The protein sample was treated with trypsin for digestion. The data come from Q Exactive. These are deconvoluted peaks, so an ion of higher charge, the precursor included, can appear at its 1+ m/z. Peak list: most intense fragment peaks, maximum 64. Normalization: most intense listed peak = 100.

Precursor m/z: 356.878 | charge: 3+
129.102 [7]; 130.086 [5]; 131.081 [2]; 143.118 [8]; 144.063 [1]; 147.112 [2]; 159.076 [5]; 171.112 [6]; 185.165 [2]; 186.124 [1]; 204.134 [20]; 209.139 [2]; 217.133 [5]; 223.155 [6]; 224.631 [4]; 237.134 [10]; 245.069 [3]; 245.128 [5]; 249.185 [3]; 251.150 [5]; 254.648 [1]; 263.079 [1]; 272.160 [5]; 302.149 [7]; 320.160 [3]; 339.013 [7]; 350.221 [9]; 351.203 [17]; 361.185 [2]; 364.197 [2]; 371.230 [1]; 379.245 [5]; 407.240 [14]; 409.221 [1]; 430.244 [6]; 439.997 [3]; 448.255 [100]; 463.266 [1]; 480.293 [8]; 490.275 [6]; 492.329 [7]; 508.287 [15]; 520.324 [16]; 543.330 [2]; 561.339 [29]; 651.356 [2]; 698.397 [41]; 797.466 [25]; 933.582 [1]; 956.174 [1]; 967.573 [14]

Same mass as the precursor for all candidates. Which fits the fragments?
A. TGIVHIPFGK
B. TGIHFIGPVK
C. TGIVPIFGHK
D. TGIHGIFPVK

Answer: A
Matched b and y ions by option: 14 for A, 6 for B, 7 for C and 6 for D.

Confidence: 0.99
Explained peaks:
ion	m/z
y1-H2O	129.102
y1-NH3	130.086
a2	131.081
internal GI-CO	143.118
y1	147.112
b2	159.076
internal GI	171.112
y2-H2O	186.124
y2	204.134
internal VH-CO	209.139
internal PF-CO	217.133
internal HI-CO	223.155
y4^2	224.631
internal VH	237.134
internal PF	245.128
internal HI	251.150
b5^2	254.648
b3	272.160
internal PFG	302.149
internal IVH	350.221
y3	351.203
b4	371.230
internal GIVH	407.240
y4-H2O	430.244
y4	448.255
a5	480.293
b5-H2O	490.275
b5	508.287
y5	561.339
y6	698.397
y7	797.466
y9	967.573